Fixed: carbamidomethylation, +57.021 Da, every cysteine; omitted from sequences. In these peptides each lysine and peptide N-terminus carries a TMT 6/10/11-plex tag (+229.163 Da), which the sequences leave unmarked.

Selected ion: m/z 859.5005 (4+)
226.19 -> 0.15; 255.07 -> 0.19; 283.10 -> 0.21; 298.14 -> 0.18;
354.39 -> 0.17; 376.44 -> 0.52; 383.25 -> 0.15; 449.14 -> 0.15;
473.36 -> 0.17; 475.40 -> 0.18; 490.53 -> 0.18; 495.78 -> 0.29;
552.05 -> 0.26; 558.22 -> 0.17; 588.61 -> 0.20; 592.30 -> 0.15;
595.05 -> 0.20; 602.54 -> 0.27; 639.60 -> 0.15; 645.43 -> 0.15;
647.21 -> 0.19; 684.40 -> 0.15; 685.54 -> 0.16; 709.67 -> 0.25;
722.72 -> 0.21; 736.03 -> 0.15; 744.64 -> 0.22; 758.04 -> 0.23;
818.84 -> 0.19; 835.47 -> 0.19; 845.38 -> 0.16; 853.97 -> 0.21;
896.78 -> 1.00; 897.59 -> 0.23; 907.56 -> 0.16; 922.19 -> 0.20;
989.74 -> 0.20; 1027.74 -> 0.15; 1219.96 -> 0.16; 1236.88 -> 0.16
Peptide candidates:
#1 GPPPSGIATLVSGIAGGAIPGQAPGSVPGPGLVK 90%
Precursor mass error: +0.8 ppm
Matched intensity: 39%
Bond coverage: 9 of 33
Protein match: Isoform 3 of Dynactin subunit 1 (DCTN1, Q14203-3)
Precursor neutral mass: 3433.973 Da
Interpreted peaks: 376.44: y1, 475.40: y2, 588.61: y3, 645.43: y4, 896.78: y7, 449.14: y7++, 1236.88: y11, 722.72: b6, 835.47: b7, 1219.96: b11, 989.74: b9-H2O, 897.59: y7 isotope

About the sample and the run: The origin of the sample is Homo sapiens. Enzyme used for proteolysis: trypsin. Mass spectrometer Orbitrap Fusion, fragmentation HCD. Fragment masses are of low resolution, good to about 0.5 m/z.